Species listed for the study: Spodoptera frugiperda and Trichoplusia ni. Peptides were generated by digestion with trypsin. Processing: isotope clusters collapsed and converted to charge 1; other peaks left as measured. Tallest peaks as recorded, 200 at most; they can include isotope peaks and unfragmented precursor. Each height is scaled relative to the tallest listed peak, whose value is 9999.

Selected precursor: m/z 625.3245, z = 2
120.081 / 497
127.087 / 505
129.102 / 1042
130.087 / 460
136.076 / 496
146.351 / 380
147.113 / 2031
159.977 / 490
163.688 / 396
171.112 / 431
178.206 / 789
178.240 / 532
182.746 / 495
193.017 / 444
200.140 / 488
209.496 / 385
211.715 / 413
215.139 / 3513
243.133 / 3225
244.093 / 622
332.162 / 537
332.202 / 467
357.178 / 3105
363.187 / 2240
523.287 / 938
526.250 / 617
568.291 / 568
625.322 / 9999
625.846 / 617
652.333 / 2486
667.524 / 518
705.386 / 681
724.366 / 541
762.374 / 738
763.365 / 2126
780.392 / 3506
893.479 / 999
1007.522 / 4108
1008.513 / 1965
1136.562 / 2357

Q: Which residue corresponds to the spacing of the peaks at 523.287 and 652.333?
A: The distance between the peaks is 129.046, which fits the residue mass of glutamate (E), 129.043.

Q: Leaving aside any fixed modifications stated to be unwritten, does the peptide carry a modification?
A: No, none to report.

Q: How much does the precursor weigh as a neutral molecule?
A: The value is 1248.634 Da, the product of (m/z − 1.00728) and 2.

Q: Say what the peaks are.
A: {"147.113": "y1 +K", "523.287": "y4 +QTF", "652.333": "y5 +E", "780.392": "y6 +Q", "893.479": "y7 +I", "1007.522": "y8 +N", "1136.562": "y9 +E", "243.133": "b2 +LE", "357.178": "b3 +N", "129.102": "y1-H2O", "130.087": "y1-NH3", "762.374": "y6-H2O", "763.365": "y6-NH3", "215.139": "a2", "625.322": "precursor++", "244.093": "int(EN)", "120.081": "immonium F"}

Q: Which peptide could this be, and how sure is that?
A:
  LENIQEQTFK	0.99

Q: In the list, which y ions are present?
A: y1, y4, y5, y6, y7, y8 and y9.

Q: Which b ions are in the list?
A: b2 and b3.